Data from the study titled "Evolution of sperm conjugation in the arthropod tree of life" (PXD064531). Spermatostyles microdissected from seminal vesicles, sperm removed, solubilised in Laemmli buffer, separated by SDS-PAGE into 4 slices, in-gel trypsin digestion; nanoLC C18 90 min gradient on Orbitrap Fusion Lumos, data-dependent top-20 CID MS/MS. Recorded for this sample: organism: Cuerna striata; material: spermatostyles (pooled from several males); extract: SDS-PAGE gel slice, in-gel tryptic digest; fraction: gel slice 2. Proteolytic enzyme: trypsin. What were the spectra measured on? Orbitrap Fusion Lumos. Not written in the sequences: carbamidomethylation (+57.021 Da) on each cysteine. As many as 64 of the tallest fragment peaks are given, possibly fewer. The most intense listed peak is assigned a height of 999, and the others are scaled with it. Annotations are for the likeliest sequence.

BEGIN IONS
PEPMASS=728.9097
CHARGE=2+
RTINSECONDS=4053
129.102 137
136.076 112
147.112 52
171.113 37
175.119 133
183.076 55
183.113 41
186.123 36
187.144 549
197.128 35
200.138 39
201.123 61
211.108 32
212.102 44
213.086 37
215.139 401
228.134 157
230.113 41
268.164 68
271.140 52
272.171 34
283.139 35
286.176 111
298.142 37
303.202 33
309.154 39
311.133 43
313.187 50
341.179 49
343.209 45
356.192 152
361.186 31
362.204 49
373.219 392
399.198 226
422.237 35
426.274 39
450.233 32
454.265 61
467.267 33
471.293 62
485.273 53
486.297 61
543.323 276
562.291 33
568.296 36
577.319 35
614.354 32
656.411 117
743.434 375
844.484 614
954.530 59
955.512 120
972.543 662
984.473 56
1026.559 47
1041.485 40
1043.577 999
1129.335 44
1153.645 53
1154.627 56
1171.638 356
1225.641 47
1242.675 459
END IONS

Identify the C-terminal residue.
Arginine, written R.

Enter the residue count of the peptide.
The peptide is 14 residues long.

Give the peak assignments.
internal LG = 171.11 | y1 = 175.12 | internal SL-H2O = 183.11 | a2 = 187.14 | b2-H2O = 197.13 | internal SL = 201.12 | internal QT-H2O = 212.10 | b2 = 215.14 | internal QT = 230.11 | b3-H2O = 268.16 | internal AQA = 271.14 | b3 = 286.18 | internal LAQ = 313.19 | y3-NH3 = 356.19 | y3 = 373.22 | internal AQAQ = 399.20 | b5-H2O = 467.27 | b5 = 485.27 | y4 = 486.30 | y5 = 543.32 | y11-H2O 2+ = 577.32 | y6 = 656.41 | y7 = 743.43 | y8 = 844.48 | y9-H2O = 954.53 | y9-NH3 = 955.51 | y9 = 972.54 | y10-NH3 = 1026.56 | y10 = 1043.58 | y11-NH3 = 1154.63 | y11 = 1171.64 | y12-NH3 = 1225.64 | y12 = 1242.68

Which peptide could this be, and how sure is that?
#1 TLAQAQTSLGLPTR, 0.99